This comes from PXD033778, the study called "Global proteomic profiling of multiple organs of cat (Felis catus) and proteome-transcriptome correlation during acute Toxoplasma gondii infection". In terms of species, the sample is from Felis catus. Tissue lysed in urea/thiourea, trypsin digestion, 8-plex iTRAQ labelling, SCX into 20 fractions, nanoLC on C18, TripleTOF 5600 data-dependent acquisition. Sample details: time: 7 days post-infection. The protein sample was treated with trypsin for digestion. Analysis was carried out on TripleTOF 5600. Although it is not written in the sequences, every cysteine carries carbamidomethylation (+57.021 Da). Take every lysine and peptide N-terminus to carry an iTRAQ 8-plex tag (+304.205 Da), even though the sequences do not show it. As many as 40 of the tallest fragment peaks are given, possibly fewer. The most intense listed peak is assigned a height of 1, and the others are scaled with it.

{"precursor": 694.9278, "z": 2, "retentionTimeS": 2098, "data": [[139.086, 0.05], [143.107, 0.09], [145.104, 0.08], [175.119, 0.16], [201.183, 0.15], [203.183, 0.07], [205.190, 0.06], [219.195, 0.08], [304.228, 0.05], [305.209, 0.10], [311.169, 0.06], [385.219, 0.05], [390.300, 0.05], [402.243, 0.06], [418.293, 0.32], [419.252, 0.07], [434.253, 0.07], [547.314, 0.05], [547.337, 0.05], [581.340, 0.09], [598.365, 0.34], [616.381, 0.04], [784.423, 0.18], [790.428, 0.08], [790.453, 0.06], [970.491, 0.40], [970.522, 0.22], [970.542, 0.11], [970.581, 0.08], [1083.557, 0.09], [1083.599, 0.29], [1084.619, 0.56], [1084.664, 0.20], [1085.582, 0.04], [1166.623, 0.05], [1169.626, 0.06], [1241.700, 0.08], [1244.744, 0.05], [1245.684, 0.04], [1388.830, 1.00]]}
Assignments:
ion	m/z
y1	175.119
y3-NH3	385.219
y3	402.243
b1	419.252
b2	547.314
y5-H2O	598.365
y5	616.381
b6-NH3	970.581
Match: NQLLTLVQR
Confidence in the match: 90%
Formula: C54[13C]7H109N18[15N]O17 | Error: -3.1 ppm | Matched intensity: 15% | Protein: AIG1-type G domain-containing protein (A0ABI8AAE0) | Position in protein: 323-331 | Species: Felis catus | Stretches of unproven order: T5-L6, V7-Q8